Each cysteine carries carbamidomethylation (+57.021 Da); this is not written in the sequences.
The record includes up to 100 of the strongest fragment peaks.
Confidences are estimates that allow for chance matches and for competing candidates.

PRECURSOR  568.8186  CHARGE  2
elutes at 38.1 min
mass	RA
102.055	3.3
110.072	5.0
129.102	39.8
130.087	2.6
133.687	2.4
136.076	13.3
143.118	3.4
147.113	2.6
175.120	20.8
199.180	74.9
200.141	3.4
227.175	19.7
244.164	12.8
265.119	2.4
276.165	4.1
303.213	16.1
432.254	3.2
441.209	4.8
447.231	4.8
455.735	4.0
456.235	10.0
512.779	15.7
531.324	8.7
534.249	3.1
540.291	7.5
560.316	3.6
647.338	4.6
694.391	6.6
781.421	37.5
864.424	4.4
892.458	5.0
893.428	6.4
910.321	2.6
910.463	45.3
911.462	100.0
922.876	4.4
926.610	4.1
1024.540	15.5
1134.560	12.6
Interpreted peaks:
mz,ion
102.055,Imm-E
136.076,Imm-Y
175.120,y1
199.180,a2
227.175,b2
303.213,y2
432.254,y3
455.735,y7^2
531.324,y4
694.391,y5
781.421,y6
892.458,y7-H2O
893.428,y7-NH3
910.463,y7
Candidate peptides:
1) IIESYVEKR (0.99)
Chemical formula: C51H85N13O16
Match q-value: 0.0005
Protein: Male fertility factor kl3 (kl-3, A8Y5B7)
Taxon: Drosophila melanogaster
Neutral mass: 1135.623 Da
Order taken from the database: none

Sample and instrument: This one is from Drosophila melanogaster. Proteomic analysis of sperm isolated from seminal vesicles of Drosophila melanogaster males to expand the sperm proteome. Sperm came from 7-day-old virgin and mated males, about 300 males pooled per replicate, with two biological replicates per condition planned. The peptides come from proteins digested with trypsin. Measurements were performed with Q Exactive as the instrument.